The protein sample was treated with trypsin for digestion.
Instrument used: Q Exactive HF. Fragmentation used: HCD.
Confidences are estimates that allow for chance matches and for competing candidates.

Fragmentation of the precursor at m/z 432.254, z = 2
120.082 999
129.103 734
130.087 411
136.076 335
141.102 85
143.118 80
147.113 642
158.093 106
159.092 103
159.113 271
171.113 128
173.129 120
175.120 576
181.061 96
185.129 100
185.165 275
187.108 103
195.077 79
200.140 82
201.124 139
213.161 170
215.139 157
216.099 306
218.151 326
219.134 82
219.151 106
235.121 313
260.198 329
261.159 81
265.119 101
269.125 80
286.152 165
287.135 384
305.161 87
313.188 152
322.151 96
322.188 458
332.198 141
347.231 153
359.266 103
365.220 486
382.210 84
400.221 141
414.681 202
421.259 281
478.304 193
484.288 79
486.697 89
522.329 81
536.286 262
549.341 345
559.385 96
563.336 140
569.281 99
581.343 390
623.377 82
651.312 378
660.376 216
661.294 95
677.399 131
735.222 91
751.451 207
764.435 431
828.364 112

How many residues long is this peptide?
It has 8 residues.

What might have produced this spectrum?
VSQALFAK
Match probability: 0.99
Other possibilities: none found

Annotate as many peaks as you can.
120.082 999 Imm-F
129.103 734 y1-H2O
130.087 411 y1-NH3
136.076 335 ?
141.102 85 ?
143.118 80 ?
147.113 642 y1
158.093 106 ?
159.092 103 ?
159.113 271 a2
171.113 128 ?
173.129 120 ?
175.120 576 ?
181.061 96 ?
185.129 100 ?
185.165 275 ?
187.108 103 b2
195.077 79 ?
200.140 82 y2-H2O
201.124 139 y2-NH3
213.161 170 ?
215.139 157 ?
216.099 306 ?
218.151 326 y2
219.134 82 ?
219.151 106 ?
235.121 313 ?
260.198 329 ?
261.159 81 ?
265.119 101 ?
269.125 80 int SQA-H2O
286.152 165 ?
287.135 384 int SQA
305.161 87 ?
313.188 152 int QAL
322.151 96 ?
322.188 458 ?
332.198 141 int ALF
347.231 153 ?
359.266 103 ?
365.220 486 y3
382.210 84 ?
400.221 141 int SQAL
414.681 202 ?
421.259 281 ?
478.304 193 y4
484.288 79 ?
486.697 89 ?
522.329 81 ?
536.286 262 ?
549.341 345 y5
559.385 96 ?
563.336 140 ?
569.281 99 ?
581.343 390 ?
623.377 82 ?
651.312 378 ?
660.376 216 y6-NH3
661.294 95 ?
677.399 131 y6
735.222 91 ?
751.451 207 ?
764.435 431 y7
828.364 112 ?

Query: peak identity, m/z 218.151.
mz=218.151; ion=y2; description=the last 2 residues (AK), charge 1+

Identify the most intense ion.
Assignment for m/z 120.082: Imm-F, i.e. the immonium ion of phenylalanine.

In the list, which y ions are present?
y1, y2, y3, y4, y5, y6 and y7.